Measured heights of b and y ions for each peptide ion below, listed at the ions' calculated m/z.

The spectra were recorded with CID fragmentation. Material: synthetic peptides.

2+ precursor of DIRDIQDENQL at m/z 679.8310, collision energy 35
	'229.118': 1 b2
	'260.160': 3 y2
	'371.198': 1 b6++
	'374.203': 8 y3
	'385.219': 14 b3
	'493.233': 1 b8++
	'500.246': 4 b4
	'503.246': 2 y4
	'550.254': 12 b9++
	'565.775': 4 y9++
	'613.330': 16 b5
	'614.284': 100 b10++
	'618.273': 17 y5
	'622.318': 2 y10++
	'741.389': 35 b6
	'746.332': 9 y6
	'856.416': 10 b7
	'859.416': 1 y7
	'974.443': 11 y8
	'985.458': 28 b8
	'1099.501': 13 b9
	'1130.544': 3 y9
	'1227.560': 2 b10

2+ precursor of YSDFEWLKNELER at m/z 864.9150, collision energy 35
	'251.103': 1 b2
	'304.162': 3 y2
	'366.130': 7 b3
	'394.717': 1 y6++
	'417.246': 13 y3
	'451.259': 2 y7++
	'513.198': 2 b4
	'535.253': 1 b8++
	'544.298': 14 y8++
	'546.288': 12 y4
	'592.275': 1 b9++
	'608.820': 6 y9++
	'642.241': 9 b5
	'656.796': 1 b10++
	'660.331': 77 y5
	'682.354': 97 y10++
	'713.338': 1 b11++
	'739.867': 21 y11++
	'783.383': 20 y12++
	'788.426': 100 y6
	'828.320': 13 b6
	'901.510': 82 y7
	'941.404': 17 b7
	'1069.499': 4 b8
	'1087.589': 99 y8
	'1183.542': 4 b9
	'1216.632': 29 y9
	'1312.584': 8 b10
	'1363.700': 5 y10
	'1425.668': 3 b11
	'1478.727': 4 y11
	'1554.711': 6 b12
	'1565.759': 1 y12

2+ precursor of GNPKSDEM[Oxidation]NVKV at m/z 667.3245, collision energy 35
	'246.181': 8 y2
	'269.124': 1 b3
	'345.250': 1 y3
	'368.189': 1 y6++
	'397.219': 1 b4
	'425.702': 1 y7++
	'438.182': 1 b8++
	'459.293': 2 y4
	'469.218': 1 y8++
	'484.251': 2 b5
	'495.203': 2 b9++
	'533.266': 1 y9++
	'544.737': 4 b10++
	'581.792': 100 y10++
	'599.278': 8 b6
	'606.328': 6 y5
	'608.785': 3 b11++
	'638.814': 1 y11++
	'728.321': 4 b7
	'735.371': 10 y6
	'850.398': 6 y7
	'875.356': 2 b8
	'937.430': 31 y8
	'989.399': 5 b9
	'1065.525': 3 y9
	'1088.468': 25 b10
	'1162.577': 5 y10
	'1216.563': 1 b11

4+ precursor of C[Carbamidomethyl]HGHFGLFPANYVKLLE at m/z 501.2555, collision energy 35
	'148.060': 6 y1
	'213.753': 1 b5+++
	'232.761': 1 b6+++
	'246.592': 1 b4++
	'251.665': 1 y4++
	'261.145': 5 y2
	'270.455': 1 b7+++
	'298.097': 1 b2
	'301.200': 6 y5++
	'320.126': 1 b5++
	'348.637': 1 b6++
	'351.829': 11 b9+++
	'355.118': 6 b3
	'374.229': 3 y3
	'375.508': 11 b10+++
	'382.731': 12 y6++
	'405.179': 2 b7++
	'413.522': 30 b11+++
	'439.753': 26 y7++
	'467.877': 27 b12+++
	'478.713': 33 b8++
	'492.177': 16 b4
	'500.900': 1 b13+++
	'502.324': 1 y4
	'523.798': 1 y9++
	'527.240': 7 b9++
	'543.598': 1 b14+++
	'549.968': 1 y14+++
	'562.758': 57 b10++
	'581.293': 29 b15+++
	'601.392': 42 y5
	'614.661': 1 y16+++
	'618.987': 16 b16+++
	'619.780': 100 b11++
	'639.246': 1 b5
	'653.874': 1 y11++
	'682.385': 1 y12++
	'696.267': 1 b6
	'701.311': 32 b12++
	'750.846': 6 b13++
	'764.455': 18 y6
	'809.351': 1 b7
	'814.893': 1 b14++
	'852.959': 1 y15++
	'871.435': 10 b15++
	'878.498': 6 y7
	'949.535': 1 y8
	'956.420': 2 b8
	'1046.588': 1 y9

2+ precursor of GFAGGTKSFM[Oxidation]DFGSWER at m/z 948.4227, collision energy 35
	'276.134': 1 b3
	'304.162': 3 y2
	'333.156': 2 b4
	'390.177': 4 b5
	'427.214': 5 b9++
	'490.241': 8 y3
	'491.225': 7 b6
	'522.216': 1 y8++
	'558.245': 4 b11++
	'577.273': 8 y4
	'619.320': 8 b7
	'634.294': 21 y5
	'639.266': 8 y10++
	'660.290': 4 b13++
	'703.314': 17 y11++
	'703.806': 17 b14++
	'706.352': 23 b8
	'753.838': 15 y12++
	'781.363': 100 y6
	'782.348': 49 y13++
	'810.859': 24 y14++
	'846.378': 42 y15++
	'853.420': 15 b9
	'861.367': 15 b16++
	'896.390': 17 y7
	'919.912': 27 y16++
	'1000.456': 4 b10
	'1043.425': 15 y8
	'1115.483': 56 b11
	'1190.494': 16 y9
	'1262.551': 11 b12
	'1277.526': 64 y10
	'1319.573': 3 b13
	'1405.620': 12 y11
	'1406.604': 9 b14
	'1506.668': 2 y12
	'1563.690': 1 y13
	'1592.684': 2 b15
	'1620.711': 8 y14
	'1691.748': 2 y15
	'1721.726': 14 b16

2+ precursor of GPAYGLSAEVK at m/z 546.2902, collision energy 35
	'155.081': 1 b2
	'226.119': 15 b3
	'246.181': 10 y2
	'352.203': 1 y7++
	'375.224': 3 y3
	'389.182': 22 b4
	'433.735': 1 y8++
	'446.203': 17 b5
	'446.261': 17 y4
	'469.253': 3 y9++
	'517.779': 7 y10++
	'533.293': 27 y5
	'559.287': 9 b6
	'646.320': 22 b7
	'646.377': 22 y6
	'703.398': 100 y7
	'717.357': 3 b8
	'846.399': 11 b9
	'866.462': 43 y8
	'937.499': 20 y9
	'945.468': 8 b10

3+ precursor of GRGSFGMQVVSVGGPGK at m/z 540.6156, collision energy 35
	'204.134': 1 y2
	'214.130': 1 b2
	'253.130': 1 b5++
	'257.653': 1 y6++
	'271.151': 1 b3
	'301.169': 10 y7++
	'301.187': 10 y3
	'347.160': 4 b7++
	'350.703': 14 y8++
	'358.183': 50 b4
	'358.208': 50 y4
	'400.237': 15 y9++
	'411.190': 38 b8++
	'415.230': 67 y5
	'460.724': 100 b9++
	'464.267': 14 y10++
	'505.252': 4 b5
	'510.258': 93 b10++
	'514.298': 34 y6
	'553.774': 31 b11++
	'558.298': 1 y12++
	'562.273': 3 b6
	'601.330': 82 y7
	'603.308': 65 b12++
	'631.819': 80 b13++
	'631.832': 80 y13++
	'660.330': 16 b14++
	'693.314': 10 b7
	'700.399': 94 y8
	'708.856': 3 b15++
	'737.367': 13 b16++
	'799.467': 27 y9
	'821.372': 14 b8
	'920.441': 11 b9
	'927.526': 2 y10
	'1019.509': 1 b10
	'1106.541': 1 b11

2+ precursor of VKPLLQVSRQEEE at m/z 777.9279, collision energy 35
	'228.171': 3 b2
	'277.103': 1 y2
	'325.223': 1 b3
	'340.229': 1 b6++
	'389.172': 1 y6++
	'406.146': 1 y3
	'433.279': 1 b8++
	'438.307': 1 b4
	'511.329': 1 b9++
	'534.204': 10 y4
	'551.392': 10 b5
	'559.278': 1 y9++
	'575.359': 3 b10++
	'615.820': 1 y10++
	'639.880': 19 b11++
	'664.346': 99 y11++
	'679.450': 6 b6
	'690.305': 17 y5
	'704.401': 94 b12++
	'728.394': 9 y12++
	'778.519': 1 b7
	'865.551': 5 b8
	'876.406': 20 y7
	'1004.464': 29 y8
	'1021.652': 14 b9
	'1117.548': 20 y9
	'1149.710': 6 b10
	'1230.632': 4 y10
	'1278.753': 5 b11
	'1327.685': 100 y11
	'1407.795': 1 b12

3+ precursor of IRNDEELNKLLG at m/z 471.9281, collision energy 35
	'189.123': 7 y2
	'215.655': 1 y4++
	'250.135': 1 b4++
	'270.192': 1 b2
	'272.676': 1 y5++
	'302.207': 1 y3
	'314.656': 6 b5++
	'329.218': 11 y6++
	'379.177': 18 b6++
	'393.740': 3 y7++
	'430.302': 3 y4
	'435.719': 17 b7++
	'458.261': 1 y8++
	'492.741': 3 b8++
	'499.262': 2 b4
	'544.345': 26 y5
	'556.788': 21 b9++
	'572.796': 1 y10++
	'613.330': 81 b10++
	'628.305': 5 b5
	'650.846': 1 y11++
	'657.429': 11 y6
	'669.872': 100 b11++
	'757.348': 12 b6
	'786.472': 3 y7
	'870.432': 1 b7
	'915.515': 1 y8
	'984.474': 1 b8
	'1112.569': 1 b9

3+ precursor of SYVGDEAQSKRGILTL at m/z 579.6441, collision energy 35
	'233.150': 1 y2
	'251.103': 9 b2
	'336.724': 1 y6++
	'346.234': 1 y3
	'350.171': 3 b3
	'407.193': 1 b4
	'444.287': 1 y8++
	'459.318': 1 y4
	'508.317': 1 y9++
	'516.339': 1 y5
	'522.219': 1 b5
	'533.246': 1 b10++
	'543.835': 1 y10++
	'608.356': 1 y11++
	'611.297': 1 b11++
	'651.262': 1 b6
	'665.870': 3 y12++
	'672.440': 1 y6
	'694.381': 23 y13++
	'696.349': 1 b13++
	'722.299': 1 b7
	'743.915': 100 y14++
	'752.891': 1 b14++
	'800.535': 1 y7
	'803.415': 6 b15++
	'825.446': 1 y15++
	'850.358': 1 b8
	'887.567': 1 y8
	'937.390': 1 b9
	'1086.663': 1 y10

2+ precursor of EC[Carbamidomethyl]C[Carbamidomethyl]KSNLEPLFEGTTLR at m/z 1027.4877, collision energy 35
	'288.203': 1 y2
	'290.081': 1 b2
	'389.251': 1 y3
	'450.111': 2 b3
	'490.298': 2 y4
	'511.208': 1 b8++
	'517.287': 1 y9++
	'547.320': 18 y5
	'559.734': 1 b9++
	'578.206': 1 b4
	'616.276': 1 b10++
	'638.351': 1 y11++
	'665.238': 2 b5
	'676.362': 14 y6
	'695.372': 1 y12++
	'754.331': 1 b12++
	'779.281': 3 b6
	'802.936': 8 y14++
	'823.431': 14 y7
	'882.951': 14 y15++
	'883.890': 4 b15++
	'892.365': 10 b7
	'936.515': 4 y8
	'940.432': 2 b16++
	'962.966': 17 y16++
	'1021.408': 1 b8
	'1033.568': 100 y9
	'1118.460': 1 b9
	'1162.610': 43 y10
	'1231.545': 3 b10
	'1275.694': 13 y11
	'1378.613': 5 b11
	'1389.737': 15 y12
	'1476.769': 36 y13
	'1507.656': 6 b12
	'1564.677': 1 b13
	'1604.864': 3 y14
	'1665.725': 1 b14
	'1764.895': 1 y15
	'1766.772': 1 b15
	'1879.856': 7 b16

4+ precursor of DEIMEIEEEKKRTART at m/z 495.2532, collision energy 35
	'202.122': 1 y5+++
	'244.821': 17 y6+++
	'245.077': 17 b2
	'276.167': 1 y2
	'287.519': 1 y7+++
	'302.680': 1 y5++
	'330.533': 1 y8+++
	'347.204': 1 y3
	'358.161': 4 b3
	'366.727': 1 y6++
	'373.547': 1 y9+++
	'416.562': 2 y10+++
	'430.775': 1 y7++
	'448.251': 1 y4
	'454.256': 6 y11+++
	'458.887': 1 b11+++
	'489.201': 4 b4
	'497.270': 1 y12+++
	'510.920': 1 b12+++
	'540.951': 100 y13+++
	'559.817': 2 y9++
	'568.282': 1 b14+++
	'618.244': 1 b5
	'620.316': 1 b15+++
	'624.339': 1 y10++
	'680.881': 2 y11++
	'731.328': 1 b6
	'732.448': 1 y6
	'745.402': 2 y12++
	'810.922': 1 y13++
	'816.401': 1 b13++
	'851.919': 1 b14++
	'860.371': 1 b7
	'860.542': 1 y7
	'989.413': 1 b8
	'989.585': 1 y8
	'1118.456': 1 b9
	'1118.628': 1 y9

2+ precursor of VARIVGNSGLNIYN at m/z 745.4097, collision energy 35
	'296.124': 15 y2
	'327.214': 4 b3
	'409.208': 3 y3
	'440.298': 6 b4
	'484.288': 2 b10++
	'523.251': 6 y4
	'539.366': 35 b5
	'541.309': 14 b11++
	'596.388': 4 b6
	'597.851': 82 b12++
	'636.335': 3 y5
	'660.357': 6 y12++
	'679.383': 100 b13++
	'693.357': 6 y6
	'695.875': 1 y13++
	'710.431': 18 b7
	'780.389': 6 y7
	'797.463': 10 b8
	'854.484': 3 b9
	'894.432': 2 y8
	'951.453': 21 y9
	'967.568': 29 b10
	'1050.521': 4 y10
	'1081.611': 17 b11
	'1163.605': 3 y11
	'1194.695': 50 b12
	'1319.707': 1 y12
	'1357.759': 1 b13

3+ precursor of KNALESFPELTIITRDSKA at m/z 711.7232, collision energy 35
	'214.137': 1 b4++
	'218.150': 1 y2
	'243.145': 2 b2
	'278.658': 1 b5++
	'305.182': 13 y3
	'314.182': 2 b3
	'322.174': 1 b6++
	'339.182': 1 y6++
	'420.209': 2 y4
	'427.266': 4 b4
	'444.235': 2 b8++
	'452.267': 6 y8++
	'502.790': 5 y9++
	'556.309': 8 b5
	'559.332': 9 y10++
	'565.298': 5 b10++
	'576.310': 8 y5
	'615.822': 6 b11++
	'643.341': 4 b6
	'672.364': 21 b12++
	'672.380': 21 y12++
	'677.358': 20 y6
	'745.914': 7 y13++
	'779.430': 3 b14++
	'789.430': 19 y14++
	'790.409': 49 b7
	'790.442': 49 y7
	'853.952': 30 y15++
	'857.480': 4 b15++
	'887.462': 2 b8
	'903.526': 18 y8
	'910.494': 19 y16++
	'914.994': 93 b16++
	'946.012': 28 y17++
	'958.510': 20 b17++
	'1003.034': 100 y18++
	'1004.573': 48 y9
	'1016.505': 11 b9
	'1022.557': 5 b18++
	'1117.658': 2 y10
	'1129.589': 6 b10
	'1230.636': 5 b11
	'1246.700': 2 y11
	'1343.721': 6 b12
	'1343.753': 6 y12
	'1456.805': 1 b13
	'1490.821': 1 y13
	'1577.853': 1 y14
	'1706.896': 1 y15